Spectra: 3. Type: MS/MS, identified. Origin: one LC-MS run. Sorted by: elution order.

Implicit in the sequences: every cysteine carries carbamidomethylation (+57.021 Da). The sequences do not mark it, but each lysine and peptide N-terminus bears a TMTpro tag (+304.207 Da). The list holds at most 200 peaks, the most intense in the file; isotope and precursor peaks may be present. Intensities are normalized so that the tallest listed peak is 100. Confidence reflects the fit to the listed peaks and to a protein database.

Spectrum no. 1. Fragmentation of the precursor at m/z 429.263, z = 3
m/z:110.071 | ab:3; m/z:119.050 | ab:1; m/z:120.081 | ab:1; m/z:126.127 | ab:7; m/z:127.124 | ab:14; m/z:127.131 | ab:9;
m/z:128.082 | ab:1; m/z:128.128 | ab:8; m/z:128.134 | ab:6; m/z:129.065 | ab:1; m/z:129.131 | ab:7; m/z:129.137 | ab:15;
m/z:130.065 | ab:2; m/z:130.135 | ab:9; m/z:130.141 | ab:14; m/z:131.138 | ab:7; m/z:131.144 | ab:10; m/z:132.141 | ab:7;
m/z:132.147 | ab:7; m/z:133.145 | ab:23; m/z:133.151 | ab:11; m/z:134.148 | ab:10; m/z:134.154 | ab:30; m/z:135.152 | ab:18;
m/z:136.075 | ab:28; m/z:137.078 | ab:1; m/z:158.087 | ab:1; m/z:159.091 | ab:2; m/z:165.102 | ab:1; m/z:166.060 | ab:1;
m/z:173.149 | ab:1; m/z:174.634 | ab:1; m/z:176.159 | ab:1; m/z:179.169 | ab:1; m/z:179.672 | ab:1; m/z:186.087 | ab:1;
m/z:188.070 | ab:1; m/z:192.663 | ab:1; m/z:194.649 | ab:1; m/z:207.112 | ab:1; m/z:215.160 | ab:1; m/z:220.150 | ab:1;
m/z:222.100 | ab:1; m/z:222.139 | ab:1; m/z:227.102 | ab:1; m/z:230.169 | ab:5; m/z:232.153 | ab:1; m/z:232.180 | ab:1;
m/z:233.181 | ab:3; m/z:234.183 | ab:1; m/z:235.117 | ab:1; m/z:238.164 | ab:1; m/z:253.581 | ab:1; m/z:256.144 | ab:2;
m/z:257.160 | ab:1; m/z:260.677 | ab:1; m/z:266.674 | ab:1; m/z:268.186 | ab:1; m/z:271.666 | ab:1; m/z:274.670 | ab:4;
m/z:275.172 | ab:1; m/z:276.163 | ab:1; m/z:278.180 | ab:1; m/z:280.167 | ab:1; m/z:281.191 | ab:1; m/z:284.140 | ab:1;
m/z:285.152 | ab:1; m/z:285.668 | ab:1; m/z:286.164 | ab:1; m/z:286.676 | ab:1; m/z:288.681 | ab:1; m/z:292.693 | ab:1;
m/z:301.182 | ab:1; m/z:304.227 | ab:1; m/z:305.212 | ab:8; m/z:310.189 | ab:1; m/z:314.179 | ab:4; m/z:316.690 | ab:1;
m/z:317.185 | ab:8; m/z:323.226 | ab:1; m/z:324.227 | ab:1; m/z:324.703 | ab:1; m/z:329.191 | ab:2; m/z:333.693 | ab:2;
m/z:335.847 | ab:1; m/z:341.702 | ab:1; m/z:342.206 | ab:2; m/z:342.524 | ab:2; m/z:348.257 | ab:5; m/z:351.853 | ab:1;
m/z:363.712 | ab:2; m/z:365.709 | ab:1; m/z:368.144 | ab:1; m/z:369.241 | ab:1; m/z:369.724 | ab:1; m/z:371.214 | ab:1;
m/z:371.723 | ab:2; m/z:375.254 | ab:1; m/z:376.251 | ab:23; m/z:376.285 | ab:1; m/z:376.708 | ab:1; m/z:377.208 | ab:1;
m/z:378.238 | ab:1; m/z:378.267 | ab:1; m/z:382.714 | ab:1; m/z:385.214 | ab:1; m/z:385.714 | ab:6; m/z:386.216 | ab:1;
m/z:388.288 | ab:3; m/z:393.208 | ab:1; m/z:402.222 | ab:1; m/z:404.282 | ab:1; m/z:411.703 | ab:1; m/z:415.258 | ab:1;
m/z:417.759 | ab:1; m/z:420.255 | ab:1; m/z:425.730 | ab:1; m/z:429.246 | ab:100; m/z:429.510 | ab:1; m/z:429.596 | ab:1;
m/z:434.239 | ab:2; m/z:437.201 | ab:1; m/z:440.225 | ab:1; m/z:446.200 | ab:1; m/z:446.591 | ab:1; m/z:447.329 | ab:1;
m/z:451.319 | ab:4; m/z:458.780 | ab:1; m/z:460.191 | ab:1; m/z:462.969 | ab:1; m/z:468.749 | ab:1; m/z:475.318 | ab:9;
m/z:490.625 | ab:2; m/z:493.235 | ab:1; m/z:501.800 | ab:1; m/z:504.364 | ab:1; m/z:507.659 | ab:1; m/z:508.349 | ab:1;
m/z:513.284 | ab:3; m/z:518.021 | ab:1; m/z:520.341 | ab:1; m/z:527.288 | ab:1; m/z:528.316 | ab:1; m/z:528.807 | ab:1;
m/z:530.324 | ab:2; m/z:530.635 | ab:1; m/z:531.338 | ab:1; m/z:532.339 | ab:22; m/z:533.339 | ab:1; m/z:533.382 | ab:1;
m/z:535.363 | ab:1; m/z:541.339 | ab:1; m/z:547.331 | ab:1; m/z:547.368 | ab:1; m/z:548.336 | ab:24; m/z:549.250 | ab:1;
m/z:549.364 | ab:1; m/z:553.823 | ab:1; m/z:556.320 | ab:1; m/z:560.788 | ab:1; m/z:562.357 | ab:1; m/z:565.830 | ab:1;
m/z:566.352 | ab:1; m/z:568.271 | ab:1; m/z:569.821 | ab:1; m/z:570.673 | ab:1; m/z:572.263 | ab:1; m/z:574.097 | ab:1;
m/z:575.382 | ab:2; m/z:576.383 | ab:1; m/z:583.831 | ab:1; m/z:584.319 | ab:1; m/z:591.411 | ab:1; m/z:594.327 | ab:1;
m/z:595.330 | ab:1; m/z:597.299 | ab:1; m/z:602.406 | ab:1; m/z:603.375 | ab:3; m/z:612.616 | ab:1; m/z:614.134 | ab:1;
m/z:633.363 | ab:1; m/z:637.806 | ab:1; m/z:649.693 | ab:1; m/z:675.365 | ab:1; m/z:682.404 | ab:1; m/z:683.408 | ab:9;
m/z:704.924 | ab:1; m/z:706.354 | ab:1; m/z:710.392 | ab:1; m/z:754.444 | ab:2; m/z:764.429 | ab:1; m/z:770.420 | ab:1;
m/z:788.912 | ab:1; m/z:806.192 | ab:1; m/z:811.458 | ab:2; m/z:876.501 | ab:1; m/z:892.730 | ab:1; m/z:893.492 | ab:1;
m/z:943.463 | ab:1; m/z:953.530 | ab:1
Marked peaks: y(1)+ at 451.319, y(2)+ at 520.341, y(2)++ at 260.677, y(3)+ at 683.408, y(3)++ at 342.206, y(4)+ at 754.444, y(5)+ at 811.458, b(1)+ at 376.251, b(2)+ at 475.318, b(3)+ at 532.339, b(4)+ at 603.375, y(3)-NH3++ at 333.693, y(6)-NH3+ at 893.492, a(1)+ at 348.257, a(2)+ at 447.329, a(4)+ at 575.382, internal-GA at 129.065, immonium Y at 136.075, whole tag at 305.212, tag reporter at 126.127, tag reporter at 127.124, tag reporter at 127.131, tag reporter at 128.128, tag reporter at 128.134, tag reporter at 129.131, tag reporter at 129.137, tag reporter at 130.135, tag reporter at 130.141, tag reporter at 131.138, tag reporter at 131.144, tag reporter at 132.141, tag reporter at 132.147, tag reporter at 133.145, tag reporter at 133.151, tag reporter at 134.148, tag reporter at 134.154, tag reporter at 135.152, immonium Y M+1 at 137.078, b(3)+ M+1 at 533.339, a(4)+ M+1 at 576.383
Potential peptides:
1. AVGAYS(-h2o)K (fairly high)

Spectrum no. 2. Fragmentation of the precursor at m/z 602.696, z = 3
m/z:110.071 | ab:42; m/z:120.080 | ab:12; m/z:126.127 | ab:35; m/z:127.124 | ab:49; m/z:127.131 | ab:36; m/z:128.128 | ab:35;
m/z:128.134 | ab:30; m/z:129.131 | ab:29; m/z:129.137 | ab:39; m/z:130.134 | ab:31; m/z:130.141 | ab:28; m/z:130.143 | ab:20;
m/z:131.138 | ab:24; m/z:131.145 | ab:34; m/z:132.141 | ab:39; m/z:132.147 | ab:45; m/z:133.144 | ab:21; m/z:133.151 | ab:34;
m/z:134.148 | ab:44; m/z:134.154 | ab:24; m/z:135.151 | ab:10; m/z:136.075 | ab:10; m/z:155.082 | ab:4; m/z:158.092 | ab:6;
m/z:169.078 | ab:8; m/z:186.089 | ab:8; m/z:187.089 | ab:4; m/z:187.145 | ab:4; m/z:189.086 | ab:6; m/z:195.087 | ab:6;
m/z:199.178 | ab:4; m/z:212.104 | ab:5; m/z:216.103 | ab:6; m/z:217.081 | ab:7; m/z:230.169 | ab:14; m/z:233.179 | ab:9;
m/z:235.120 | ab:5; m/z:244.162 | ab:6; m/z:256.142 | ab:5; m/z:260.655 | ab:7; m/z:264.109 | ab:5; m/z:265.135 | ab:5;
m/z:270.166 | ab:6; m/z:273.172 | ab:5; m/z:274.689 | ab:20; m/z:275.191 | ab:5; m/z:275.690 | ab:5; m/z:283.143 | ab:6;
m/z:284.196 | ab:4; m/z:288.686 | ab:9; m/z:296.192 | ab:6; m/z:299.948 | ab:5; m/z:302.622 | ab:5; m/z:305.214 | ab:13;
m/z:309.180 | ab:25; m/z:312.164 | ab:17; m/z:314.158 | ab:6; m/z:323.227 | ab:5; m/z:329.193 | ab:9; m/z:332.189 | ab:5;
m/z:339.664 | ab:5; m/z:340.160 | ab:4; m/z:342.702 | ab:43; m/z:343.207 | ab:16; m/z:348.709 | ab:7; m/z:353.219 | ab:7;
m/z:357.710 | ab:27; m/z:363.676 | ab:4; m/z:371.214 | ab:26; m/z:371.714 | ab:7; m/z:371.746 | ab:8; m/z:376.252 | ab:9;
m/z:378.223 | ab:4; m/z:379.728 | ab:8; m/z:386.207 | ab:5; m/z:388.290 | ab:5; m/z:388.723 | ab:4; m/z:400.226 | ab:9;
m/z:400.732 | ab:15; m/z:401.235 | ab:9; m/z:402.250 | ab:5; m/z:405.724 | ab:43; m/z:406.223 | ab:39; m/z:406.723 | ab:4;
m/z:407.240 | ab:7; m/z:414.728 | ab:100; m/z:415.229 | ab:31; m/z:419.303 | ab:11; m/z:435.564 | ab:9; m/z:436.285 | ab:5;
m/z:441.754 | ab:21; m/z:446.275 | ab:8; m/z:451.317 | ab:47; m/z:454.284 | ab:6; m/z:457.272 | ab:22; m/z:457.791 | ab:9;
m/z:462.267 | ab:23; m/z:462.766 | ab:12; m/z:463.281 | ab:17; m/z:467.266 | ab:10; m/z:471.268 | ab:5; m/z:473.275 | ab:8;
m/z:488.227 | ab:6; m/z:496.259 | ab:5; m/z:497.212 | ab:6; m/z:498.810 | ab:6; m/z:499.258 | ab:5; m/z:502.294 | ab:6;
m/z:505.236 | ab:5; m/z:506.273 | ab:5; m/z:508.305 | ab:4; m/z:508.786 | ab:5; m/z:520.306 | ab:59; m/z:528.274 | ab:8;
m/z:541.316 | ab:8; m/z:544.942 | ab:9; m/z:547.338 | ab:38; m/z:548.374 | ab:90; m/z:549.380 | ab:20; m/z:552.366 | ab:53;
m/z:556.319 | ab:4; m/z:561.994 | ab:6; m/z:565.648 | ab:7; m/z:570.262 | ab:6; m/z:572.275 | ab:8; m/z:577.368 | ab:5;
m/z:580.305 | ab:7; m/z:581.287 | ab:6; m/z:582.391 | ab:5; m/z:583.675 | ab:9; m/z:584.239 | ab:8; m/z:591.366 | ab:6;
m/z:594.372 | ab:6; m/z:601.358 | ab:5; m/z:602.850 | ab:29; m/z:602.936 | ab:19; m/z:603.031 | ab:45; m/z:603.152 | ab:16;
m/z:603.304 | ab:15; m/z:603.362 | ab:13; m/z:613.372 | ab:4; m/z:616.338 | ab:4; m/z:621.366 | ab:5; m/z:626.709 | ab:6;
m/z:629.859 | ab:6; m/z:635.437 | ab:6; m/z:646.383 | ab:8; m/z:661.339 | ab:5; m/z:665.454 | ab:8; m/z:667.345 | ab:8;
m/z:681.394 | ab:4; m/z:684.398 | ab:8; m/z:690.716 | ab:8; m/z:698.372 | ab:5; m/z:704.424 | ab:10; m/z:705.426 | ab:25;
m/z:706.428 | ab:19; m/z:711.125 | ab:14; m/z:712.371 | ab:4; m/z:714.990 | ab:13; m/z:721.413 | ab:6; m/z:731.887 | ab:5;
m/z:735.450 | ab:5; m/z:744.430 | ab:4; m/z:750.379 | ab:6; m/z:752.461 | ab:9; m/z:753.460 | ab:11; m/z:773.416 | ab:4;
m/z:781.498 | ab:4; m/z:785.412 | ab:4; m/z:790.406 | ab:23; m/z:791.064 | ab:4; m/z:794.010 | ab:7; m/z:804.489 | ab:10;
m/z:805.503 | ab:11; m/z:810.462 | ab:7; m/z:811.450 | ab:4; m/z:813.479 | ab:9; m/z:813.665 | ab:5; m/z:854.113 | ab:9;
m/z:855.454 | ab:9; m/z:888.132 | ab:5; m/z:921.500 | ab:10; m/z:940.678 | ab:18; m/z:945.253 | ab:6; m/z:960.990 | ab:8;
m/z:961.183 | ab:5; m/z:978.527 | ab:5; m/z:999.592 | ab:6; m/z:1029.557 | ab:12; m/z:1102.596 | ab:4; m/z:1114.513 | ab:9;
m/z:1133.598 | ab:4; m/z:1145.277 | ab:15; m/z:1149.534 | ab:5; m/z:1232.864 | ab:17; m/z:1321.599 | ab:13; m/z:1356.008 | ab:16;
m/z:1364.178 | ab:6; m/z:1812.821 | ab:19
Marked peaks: y(1)+ at 451.317, y(2)+ at 548.374, y(2)++ at 274.689, y(4)+ at 752.461, b(2)+ at 547.338, b(3)+ at 684.398, b(3)++ at 342.702, b(4)++ at 371.214, b(5)++ at 414.728, b(6)++ at 471.268, b(8)++ at 556.319, b(9)++ at 629.859, y(9)-H2O++ at 621.366, b(5)-H2O++ at 405.724, b(6)-H2O++ at 462.267, internal-ILG at 284.196, immonium H at 110.071, immonium F at 120.080, whole tag at 305.214, tag reporter at 126.127, tag reporter at 127.124, tag reporter at 127.131, tag reporter at 128.128, tag reporter at 128.134, tag reporter at 129.131, tag reporter at 129.137, tag reporter at 130.134, tag reporter at 130.141, tag reporter at 130.143, tag reporter at 131.138, tag reporter at 131.145, tag reporter at 132.141, tag reporter at 132.147, tag reporter at 133.144, tag reporter at 133.151, tag reporter at 134.148, tag reporter at 134.154, tag reporter at 135.151, y(2)++ M+1 at 275.191, b(3)++ M+1 at 343.207, b(4)++ M+1 at 371.714, b(5)-H2O++ M+1 at 406.223, b(5)-H2O++ M+2 at 406.723, b(5)++ M+1 at 415.229, b(6)-H2O++ M+1 at 462.766, y(2)+ M+1 at 549.380
Potential peptides:
1. LQ(deam)HGSILGFPK (high)

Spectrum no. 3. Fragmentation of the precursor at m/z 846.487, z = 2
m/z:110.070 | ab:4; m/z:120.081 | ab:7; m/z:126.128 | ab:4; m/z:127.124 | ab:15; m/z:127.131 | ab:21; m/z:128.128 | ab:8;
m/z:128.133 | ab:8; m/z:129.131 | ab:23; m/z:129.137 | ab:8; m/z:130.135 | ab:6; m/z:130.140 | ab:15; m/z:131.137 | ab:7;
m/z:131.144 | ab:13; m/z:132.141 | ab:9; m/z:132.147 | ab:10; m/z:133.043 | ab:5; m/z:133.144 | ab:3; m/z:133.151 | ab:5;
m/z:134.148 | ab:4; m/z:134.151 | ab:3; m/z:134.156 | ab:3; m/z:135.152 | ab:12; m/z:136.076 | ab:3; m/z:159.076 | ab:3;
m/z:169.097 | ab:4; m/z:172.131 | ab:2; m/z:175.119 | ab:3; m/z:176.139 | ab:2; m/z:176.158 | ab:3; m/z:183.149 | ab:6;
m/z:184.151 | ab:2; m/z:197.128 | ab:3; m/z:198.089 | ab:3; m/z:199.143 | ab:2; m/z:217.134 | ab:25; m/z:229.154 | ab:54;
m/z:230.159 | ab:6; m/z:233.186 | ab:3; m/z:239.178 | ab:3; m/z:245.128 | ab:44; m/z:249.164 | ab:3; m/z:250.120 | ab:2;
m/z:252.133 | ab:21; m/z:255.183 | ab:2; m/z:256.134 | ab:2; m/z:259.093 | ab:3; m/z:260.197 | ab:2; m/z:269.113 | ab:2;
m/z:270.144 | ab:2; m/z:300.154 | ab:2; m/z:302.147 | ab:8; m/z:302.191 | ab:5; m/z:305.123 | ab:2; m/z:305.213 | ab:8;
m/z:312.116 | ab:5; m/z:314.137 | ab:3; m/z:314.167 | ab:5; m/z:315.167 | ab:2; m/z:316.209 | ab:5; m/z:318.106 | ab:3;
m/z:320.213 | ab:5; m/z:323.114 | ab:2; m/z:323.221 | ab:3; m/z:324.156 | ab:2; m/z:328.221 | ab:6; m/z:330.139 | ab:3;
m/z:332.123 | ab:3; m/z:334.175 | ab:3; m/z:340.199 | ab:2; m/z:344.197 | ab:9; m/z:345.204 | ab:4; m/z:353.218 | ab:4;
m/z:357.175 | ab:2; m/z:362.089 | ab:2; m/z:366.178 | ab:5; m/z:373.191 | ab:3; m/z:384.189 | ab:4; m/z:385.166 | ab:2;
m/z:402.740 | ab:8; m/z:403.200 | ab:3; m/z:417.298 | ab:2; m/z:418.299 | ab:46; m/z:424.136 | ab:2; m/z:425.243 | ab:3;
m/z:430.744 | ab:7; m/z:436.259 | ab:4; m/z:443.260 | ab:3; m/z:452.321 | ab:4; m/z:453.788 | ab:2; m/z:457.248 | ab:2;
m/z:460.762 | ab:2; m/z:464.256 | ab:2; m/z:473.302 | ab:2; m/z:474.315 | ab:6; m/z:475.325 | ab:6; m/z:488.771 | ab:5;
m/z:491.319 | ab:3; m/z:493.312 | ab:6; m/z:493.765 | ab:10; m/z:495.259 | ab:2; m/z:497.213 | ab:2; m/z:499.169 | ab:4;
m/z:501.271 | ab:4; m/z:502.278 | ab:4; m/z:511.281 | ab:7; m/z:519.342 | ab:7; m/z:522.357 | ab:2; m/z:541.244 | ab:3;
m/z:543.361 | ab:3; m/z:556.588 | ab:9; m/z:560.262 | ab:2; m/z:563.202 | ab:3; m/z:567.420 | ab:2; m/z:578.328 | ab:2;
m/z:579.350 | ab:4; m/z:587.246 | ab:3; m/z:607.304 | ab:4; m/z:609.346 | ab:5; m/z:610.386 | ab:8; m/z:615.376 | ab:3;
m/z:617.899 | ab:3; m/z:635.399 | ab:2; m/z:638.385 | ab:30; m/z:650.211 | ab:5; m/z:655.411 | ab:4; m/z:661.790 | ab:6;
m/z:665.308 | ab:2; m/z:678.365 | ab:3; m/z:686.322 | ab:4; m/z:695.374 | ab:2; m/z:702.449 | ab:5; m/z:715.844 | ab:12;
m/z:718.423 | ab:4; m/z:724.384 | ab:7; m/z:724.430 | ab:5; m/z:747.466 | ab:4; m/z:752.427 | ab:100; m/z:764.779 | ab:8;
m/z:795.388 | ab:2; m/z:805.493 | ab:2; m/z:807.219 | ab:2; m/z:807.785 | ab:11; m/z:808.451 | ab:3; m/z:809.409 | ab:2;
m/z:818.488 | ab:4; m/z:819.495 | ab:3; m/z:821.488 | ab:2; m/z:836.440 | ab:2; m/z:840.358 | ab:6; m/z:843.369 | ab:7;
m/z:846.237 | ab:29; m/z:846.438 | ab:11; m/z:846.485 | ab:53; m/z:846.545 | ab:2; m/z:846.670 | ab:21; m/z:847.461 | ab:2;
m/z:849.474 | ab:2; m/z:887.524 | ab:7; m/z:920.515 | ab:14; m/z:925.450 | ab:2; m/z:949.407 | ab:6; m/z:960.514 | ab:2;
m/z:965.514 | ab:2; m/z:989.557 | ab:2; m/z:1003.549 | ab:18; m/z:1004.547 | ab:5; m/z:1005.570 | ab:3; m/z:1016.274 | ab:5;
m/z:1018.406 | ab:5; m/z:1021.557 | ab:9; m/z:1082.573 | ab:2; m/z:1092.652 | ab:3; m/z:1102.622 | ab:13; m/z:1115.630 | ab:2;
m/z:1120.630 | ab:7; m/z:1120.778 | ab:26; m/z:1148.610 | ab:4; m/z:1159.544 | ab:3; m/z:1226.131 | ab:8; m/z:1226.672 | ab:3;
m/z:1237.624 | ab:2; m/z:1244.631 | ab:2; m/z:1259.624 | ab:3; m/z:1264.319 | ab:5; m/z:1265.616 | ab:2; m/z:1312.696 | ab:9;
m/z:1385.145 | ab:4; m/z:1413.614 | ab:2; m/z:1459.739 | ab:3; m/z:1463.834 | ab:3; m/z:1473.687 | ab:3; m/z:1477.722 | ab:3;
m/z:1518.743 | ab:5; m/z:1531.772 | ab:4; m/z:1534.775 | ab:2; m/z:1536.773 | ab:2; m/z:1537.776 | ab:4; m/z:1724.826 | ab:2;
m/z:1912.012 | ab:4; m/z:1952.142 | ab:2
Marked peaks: y(2)+ at 229.154, y(3)+ at 328.221, b(1)+ at 418.299, b(2)+ at 475.325, b(3)+ at 638.385, b(4)+ at 752.427, b(5)+ at 849.474, b(6)+ at 920.515, b(7)+ at 1021.557, b(8)+ at 1120.630, b(11)+ at 1463.834, b(7)-H2O+ at 1003.549, b(8)-H2O+ at 1102.622, a(3)+ at 610.386, a(4)+ at 724.430, a(5)+ at 821.488, prec++ at 846.485, internal-PAT-H2O at 252.133, internal-PAT at 270.144, internal-VPF at 344.197, internal-NPAT at 384.189, immonium F at 120.081, immonium Y at 136.076, whole tag at 305.213, tag reporter at 126.128, tag reporter at 127.124, tag reporter at 127.131, tag reporter at 128.128, tag reporter at 128.133, tag reporter at 129.131, tag reporter at 129.137, tag reporter at 130.135, tag reporter at 130.140, tag reporter at 131.137, tag reporter at 131.144, tag reporter at 132.141, tag reporter at 132.147, tag reporter at 133.144, tag reporter at 133.151, tag reporter at 134.148, tag reporter at 134.151, tag reporter at 134.156, tag reporter at 135.152, y(2)+ M+1 at 230.159, b(7)-H2O+ M+1 at 1004.547
Potential peptides:
1. IGYNPATVPFVPI (high)

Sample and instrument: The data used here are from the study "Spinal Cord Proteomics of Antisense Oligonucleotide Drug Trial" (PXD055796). Taxon: Homo sapiens. Recorded for this sample: run type: fraction series; material: spinal cord tissue; extract: high-pH reversed-phase peptide fraction; fraction: 23. The proteins were cleaved with trypsin. Peptides were fragmented with HCD and the spectra were recorded on Orbitrap Astral.